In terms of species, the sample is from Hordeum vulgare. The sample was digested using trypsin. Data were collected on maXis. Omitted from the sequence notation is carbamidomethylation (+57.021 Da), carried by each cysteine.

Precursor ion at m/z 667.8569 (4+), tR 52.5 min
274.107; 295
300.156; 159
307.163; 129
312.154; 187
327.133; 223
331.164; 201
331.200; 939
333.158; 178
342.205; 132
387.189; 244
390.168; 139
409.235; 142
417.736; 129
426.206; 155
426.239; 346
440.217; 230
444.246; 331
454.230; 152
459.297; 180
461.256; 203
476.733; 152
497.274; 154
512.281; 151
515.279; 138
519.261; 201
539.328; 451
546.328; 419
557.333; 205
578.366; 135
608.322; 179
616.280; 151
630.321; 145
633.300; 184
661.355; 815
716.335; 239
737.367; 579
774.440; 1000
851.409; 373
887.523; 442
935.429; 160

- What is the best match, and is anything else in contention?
  AFNKFENTSDALSAATLLIDSKPSK (prob. 99%)

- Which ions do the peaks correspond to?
  274.107 int(SDA), 300.156 int(DAL), 331.164 int(DSK), 331.200 y3, 333.158 b3, 342.205 int(LID), 387.189 int(SDAL), 426.206 b7++, 444.246 int(IDSK), 459.297 y4, 461.256 b4, 476.733 b8++, 519.261 int(NKFE), 546.328 y5, 608.322 b5, 661.355 y6, 737.367 b6, 774.440 y7, 851.409 b7, 887.523 y8, 935.429 b8-NH3

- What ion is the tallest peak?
  The peak at m/z 774.440 comes from y7, that is, the last 7 residues (IDSKPSK), charge 1+.

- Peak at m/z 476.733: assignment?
  Peak at m/z 476.733, assigned b8++: the first 8 residues (AFNKFENT), charge 2+.